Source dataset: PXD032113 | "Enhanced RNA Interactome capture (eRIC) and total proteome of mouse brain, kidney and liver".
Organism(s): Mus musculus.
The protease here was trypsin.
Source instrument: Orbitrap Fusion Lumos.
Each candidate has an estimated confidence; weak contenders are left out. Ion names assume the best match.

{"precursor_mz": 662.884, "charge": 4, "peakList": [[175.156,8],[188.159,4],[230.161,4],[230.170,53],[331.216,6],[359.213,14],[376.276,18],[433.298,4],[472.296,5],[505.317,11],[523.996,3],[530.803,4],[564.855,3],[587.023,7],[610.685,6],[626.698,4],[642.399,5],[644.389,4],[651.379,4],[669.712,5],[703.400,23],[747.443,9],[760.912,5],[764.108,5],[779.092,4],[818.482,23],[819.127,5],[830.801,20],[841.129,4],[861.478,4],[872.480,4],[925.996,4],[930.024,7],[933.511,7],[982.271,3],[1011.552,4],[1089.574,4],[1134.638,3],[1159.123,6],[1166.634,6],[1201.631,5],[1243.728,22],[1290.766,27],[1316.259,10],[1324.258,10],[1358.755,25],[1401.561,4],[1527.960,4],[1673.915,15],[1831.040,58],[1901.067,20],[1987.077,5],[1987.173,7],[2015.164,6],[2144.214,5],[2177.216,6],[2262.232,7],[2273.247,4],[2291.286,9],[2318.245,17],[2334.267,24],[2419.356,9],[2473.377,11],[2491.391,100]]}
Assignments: b10 1831.04, whole tag 230.17, y7 1290.77, b8 1358.76, y8^2 703.40, y5 818.48, b7 1243.73, y1 376.28, b1 359.21, y2 505.32, y4 747.44, y6 933.51, a12 1987.17, a1 331.22, b12 2015.16, y13 2177.22, b13 2144.21, y9^2 760.91, y11^3 669.71, b4 642.40, b2 472.30, y14^3 764.11, y12^4 530.80, b14 2273.25, y10^3 626.70, b6^2 564.86
Best candidate: [TMT6plex]-ELGLEK[TMT6plex]DDK[TMT6plex]DAIEEK[TMT6plex], confident, 99%
Modifications: a TMT 6/10/11-plex tag on the N-terminus, a TMT 6/10/11-plex tag on K6, a TMT 6/10/11-plex tag on K9 and a TMT 6/10/11-plex tag on K15 | Theoretical neutral mass: 2647.5092 Da | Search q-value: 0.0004 | From protein: Lon protease homolog, mitochondrial (Lonp1, Q8CGK3) | Observed mass: 2647.507 Da